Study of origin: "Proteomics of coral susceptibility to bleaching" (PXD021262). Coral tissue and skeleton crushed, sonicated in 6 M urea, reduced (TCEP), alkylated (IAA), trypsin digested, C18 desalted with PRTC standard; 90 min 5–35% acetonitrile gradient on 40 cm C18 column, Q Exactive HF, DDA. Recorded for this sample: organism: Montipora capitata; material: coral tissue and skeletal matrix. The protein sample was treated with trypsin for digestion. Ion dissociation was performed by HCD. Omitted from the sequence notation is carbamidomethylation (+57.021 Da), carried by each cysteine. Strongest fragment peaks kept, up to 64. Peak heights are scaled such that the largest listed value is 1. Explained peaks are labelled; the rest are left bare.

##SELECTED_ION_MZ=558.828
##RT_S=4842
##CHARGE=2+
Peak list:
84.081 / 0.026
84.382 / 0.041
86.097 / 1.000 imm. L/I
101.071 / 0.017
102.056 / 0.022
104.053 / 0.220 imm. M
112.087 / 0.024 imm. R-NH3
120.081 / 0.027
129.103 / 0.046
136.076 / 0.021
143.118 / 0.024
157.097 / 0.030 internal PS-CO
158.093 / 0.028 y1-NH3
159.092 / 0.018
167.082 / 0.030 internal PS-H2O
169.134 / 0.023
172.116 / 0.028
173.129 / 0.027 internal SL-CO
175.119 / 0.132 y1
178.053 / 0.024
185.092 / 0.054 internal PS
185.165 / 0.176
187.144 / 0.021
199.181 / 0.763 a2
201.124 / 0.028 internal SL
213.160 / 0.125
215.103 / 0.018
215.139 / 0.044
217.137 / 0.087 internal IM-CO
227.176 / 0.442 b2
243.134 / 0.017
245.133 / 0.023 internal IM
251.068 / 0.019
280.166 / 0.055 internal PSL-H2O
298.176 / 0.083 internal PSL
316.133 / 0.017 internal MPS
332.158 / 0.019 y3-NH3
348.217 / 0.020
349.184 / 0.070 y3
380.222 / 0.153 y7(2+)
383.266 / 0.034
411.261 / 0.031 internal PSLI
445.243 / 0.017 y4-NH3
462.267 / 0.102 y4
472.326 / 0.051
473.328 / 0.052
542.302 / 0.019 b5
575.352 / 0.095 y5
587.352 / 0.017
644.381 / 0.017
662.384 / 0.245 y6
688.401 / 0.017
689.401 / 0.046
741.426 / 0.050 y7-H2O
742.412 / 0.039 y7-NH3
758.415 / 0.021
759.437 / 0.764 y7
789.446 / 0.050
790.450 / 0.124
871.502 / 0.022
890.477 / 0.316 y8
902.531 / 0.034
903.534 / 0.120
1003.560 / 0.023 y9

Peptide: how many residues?
10 residues.

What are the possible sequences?
LIMPSLISSR, 0.99
Probably mixed in: VLITTDLLAR, charge 2, m/z 557.85; its peaks: b2 213.160, y4 472.326, y5 587.352, y6 688.401, y7 789.446, y8 902.531